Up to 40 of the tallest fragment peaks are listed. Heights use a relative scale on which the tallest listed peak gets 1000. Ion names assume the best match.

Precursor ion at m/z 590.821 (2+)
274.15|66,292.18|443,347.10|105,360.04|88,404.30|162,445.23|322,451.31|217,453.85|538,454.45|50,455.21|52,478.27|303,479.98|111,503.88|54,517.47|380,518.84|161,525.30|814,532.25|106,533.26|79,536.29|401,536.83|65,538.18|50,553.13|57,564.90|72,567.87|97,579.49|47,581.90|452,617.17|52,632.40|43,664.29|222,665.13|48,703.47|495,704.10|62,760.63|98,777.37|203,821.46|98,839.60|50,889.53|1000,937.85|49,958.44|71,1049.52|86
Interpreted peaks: 292.18 [y2+ +C[Carbamidomethyl]L] | 478.27 [y4+ +GE] | 664.29 [y5+ +W] | 777.37 [y6+ +L] | 404.30 [b1+ +[TMTpro]-V] | 517.47 [b2+ +L] | 703.47 [b3+ +W] | 760.63 [b4+ +G] | 889.53 [b5+ +E] | 1049.52 [b6+ +C[Carbamidomethyl]] | 274.15 [y2-H2O+] | 581.90 [precursor-H2O++] | 665.13 [y5+ isotope]
Putative IDs:
- [TMTpro]-VLWGEC[Carbamidomethyl]L (0.99)
Monoisotopic mass: 1179.6283 Da; Bonds covered: 6 of 6; Source protein: Arsenite methyltransferase (As3mt, Q91WU5); Protein's organism: Mus musculus; Neutral mass: 1179.627 Da; Cleavage: one end was not made by the enzyme; Order not shown by the fragments: none

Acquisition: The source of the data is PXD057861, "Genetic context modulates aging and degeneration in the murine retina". The sample was prepared from Mus musculus. Conditions of this sample: material: retina; mixed conditions: nine mouse strains at 4, 12 and 18 months, both sexes, plus pooled carrier channel. The proteins had been digested by trypsin. Tandem mass spectra were obtained on Orbitrap Eclipse by means of CID fragmentation. Expect fragment mass errors of up to 0.5 m/z.